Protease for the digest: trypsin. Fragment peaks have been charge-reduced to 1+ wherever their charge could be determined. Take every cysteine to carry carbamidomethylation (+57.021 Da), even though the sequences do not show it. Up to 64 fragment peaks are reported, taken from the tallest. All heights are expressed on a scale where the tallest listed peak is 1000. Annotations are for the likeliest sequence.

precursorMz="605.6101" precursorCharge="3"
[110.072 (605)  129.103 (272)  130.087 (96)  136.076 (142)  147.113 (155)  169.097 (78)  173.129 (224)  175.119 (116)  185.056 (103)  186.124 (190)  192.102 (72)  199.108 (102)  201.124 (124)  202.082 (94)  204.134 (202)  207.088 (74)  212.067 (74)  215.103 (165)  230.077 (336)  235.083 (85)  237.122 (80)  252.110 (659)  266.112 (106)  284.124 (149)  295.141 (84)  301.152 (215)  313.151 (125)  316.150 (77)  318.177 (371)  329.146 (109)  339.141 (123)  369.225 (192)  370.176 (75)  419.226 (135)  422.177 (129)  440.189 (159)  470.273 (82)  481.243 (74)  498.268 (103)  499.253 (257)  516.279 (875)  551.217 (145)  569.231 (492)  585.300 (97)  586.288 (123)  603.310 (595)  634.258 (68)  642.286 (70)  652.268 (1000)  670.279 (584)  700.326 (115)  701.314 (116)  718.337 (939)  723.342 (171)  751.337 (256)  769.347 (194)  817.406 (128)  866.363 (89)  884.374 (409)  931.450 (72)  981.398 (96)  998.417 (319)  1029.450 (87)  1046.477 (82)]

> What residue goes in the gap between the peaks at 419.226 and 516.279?
A residue mass of 97.053, that of proline (P), matches the observed gap of 97.053.

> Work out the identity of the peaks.
147.113 [y1], 204.134 [y2], 318.177 [y3], 419.226 [y4], 516.279 [y5], 603.310 [y6], 718.337 [y7], 817.406 [y8], 931.450 [y9], 1046.477 [y10], 252.110 [b2], 339.141 [b3], 440.189 [b4], 569.231 [b5], 670.279 [b6], 769.347 [b7], 884.374 [b8], 998.417 [b9], 129.103 [y1-H2O], 130.087 [y1-NH3], 186.124 [y2-H2O], 301.152 [y3-NH3], 498.268 [y5-H2O], 499.253 [y5-NH3], 585.300 [y6-H2O], 586.288 [y6-NH3], 700.326 [y7-H2O], 701.314 [y7-NH3], 1029.450 [y10-NH3], 235.083 [b2-NH3], 422.177 [b4-H2O], 551.217 [b5-H2O], 652.268 [b6-H2O], 751.337 [b7-H2O], 866.363 [b8-H2O], 981.398 [b9-NH3], 642.286 [a6], 173.129 [internal TV-CO], 199.108 [internal PT], 201.124 [internal TV], 202.082 [internal NS], 215.103 [internal VD], 230.077 [internal DN], 295.141 [internal PTN-H2O], 313.151 [internal PTN], 316.150 [internal TVD], 329.146 [internal VDN], 110.072 [imm(H)]

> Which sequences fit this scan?
HNSTETVDNVDSPTNGK - 99%

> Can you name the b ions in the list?
b2, b3, b4, b5, b6, b7, b8 and b9.

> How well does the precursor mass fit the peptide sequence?
With a calculated m/z of 605.6099, the error comes to +0.3 ppm.

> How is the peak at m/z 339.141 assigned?
Ion: b3. m/z: 339.141. Corresponds to the first 3 residues (HNS), charge 1+.